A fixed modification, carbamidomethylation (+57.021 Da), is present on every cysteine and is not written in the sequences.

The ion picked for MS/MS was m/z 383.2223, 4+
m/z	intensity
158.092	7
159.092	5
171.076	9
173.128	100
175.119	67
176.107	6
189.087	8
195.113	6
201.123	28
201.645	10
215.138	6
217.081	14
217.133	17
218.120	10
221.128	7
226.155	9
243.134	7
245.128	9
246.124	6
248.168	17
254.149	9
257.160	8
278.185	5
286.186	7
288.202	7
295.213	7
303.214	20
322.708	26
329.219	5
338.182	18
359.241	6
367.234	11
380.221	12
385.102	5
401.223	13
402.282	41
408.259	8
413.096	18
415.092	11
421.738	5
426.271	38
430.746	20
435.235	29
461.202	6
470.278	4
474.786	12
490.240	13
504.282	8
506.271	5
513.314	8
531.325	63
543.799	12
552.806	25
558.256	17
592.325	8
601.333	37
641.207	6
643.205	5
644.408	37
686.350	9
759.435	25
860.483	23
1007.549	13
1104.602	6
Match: SIKPPFTDIEVKR [firm]
Mods: none; Formula: C70H116N18O20; Calculated monoisotopic mass: 1528.8613 Da; Mass error: -0.8 ppm; Explained intensity: 77%; Backbone bonds with an ion: 11 of 12; From protein: Glycine betaine transporter (opuD, Q5LNL7); Location: 2-14; Measured neutral mass: 1528.860 Da
Annotation: 173.128: a2+; 175.119: y1+; 531.325: y4+; 402.282: y3+; 426.271: b4+; 644.408: y5+; 601.333: y10++; 201.123: b2+; 322.708: y5++; 552.806: y9++; 759.435: y6+; 860.483: y7+; 303.214: y2+; 430.746: y7++; 217.133: internal PF-CO; 558.256: internal PPFTD; 217.081: internal TD; 1007.549: y8+; 401.223: y10+++; 380.221: y6++; 543.799: y9-H2O++; 201.645: y3++; 245.128: internal PF; 226.155: internal KP; 513.314: y4-H2O+; 257.160: y4-H2O++; 504.282: y8++; 408.259: b4-H2O+; 189.087: internal TD-CO; 592.325: y10-H2O++; 286.186: y2-NH3+; 158.092: y1-NH3+; 243.134: internal IE; 1104.602: y9+; 215.138: internal IE-CO; 461.202: internal PFTD; 195.113: internal PP; 421.738: y7-H2O++; 329.219: b3+; 470.278: internal KPPF

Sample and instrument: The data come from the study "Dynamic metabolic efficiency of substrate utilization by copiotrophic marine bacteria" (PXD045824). The study's record names Alteromonas macleodii and Ruegeria pomeroyi DSS-3. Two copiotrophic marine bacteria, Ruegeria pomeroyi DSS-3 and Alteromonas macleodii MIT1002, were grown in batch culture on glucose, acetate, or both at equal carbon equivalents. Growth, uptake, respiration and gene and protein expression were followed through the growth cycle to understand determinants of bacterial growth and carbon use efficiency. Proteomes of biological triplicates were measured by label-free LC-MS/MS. The sample: strain: DSS-3; material: cells; medium: glucose + acetate. enzyme=trypsin. The instrument in this experiment was Orbitrap Fusion.